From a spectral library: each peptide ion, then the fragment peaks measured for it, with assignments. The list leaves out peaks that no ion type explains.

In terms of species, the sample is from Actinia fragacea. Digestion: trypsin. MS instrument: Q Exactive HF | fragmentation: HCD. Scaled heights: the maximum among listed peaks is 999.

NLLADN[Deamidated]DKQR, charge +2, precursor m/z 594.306
960.474=463 [y8]
847.392=693 [y7]
776.353=311 [y6]
661.326=439 [y5]
546.299=295 [y4]
480.741=131 [y8++]
431.274=249 [y3]
341.219=318 [b3]
228.135=588 [b2]
200.140=999 [a2]
175.119=165 [y1]
Probability: 99%

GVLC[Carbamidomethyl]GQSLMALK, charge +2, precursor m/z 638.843
1120.588=261 [y10]
1007.501=743 [y9]
847.471=953 [y8]
790.449=162 [y7]
662.391=294 [y6]
575.359=124 [y5]
504.253=140 [y9++]
462.275=241 [y4]
346.119=116 [C[Carbamidomethyl]GQ internal]
331.235=184 [y3]
274.122=251 [LC[Carbamidomethyl] internal]
270.182=191 [b3]
260.197=166 [y2]
246.127=129 [LC[Carbamidomethyl]-CO internal]
201.124=220 [SL internal]
173.129=214 [SL-CO internal]
157.098=420 [b2]
147.113=309 [y1]
133.043=463 [imm C(cam)]
130.087=172 [y1-NH3]
129.103=999 [a2]
104.053=191 [imm M]
101.072=151 [imm Q]
Probability: 99%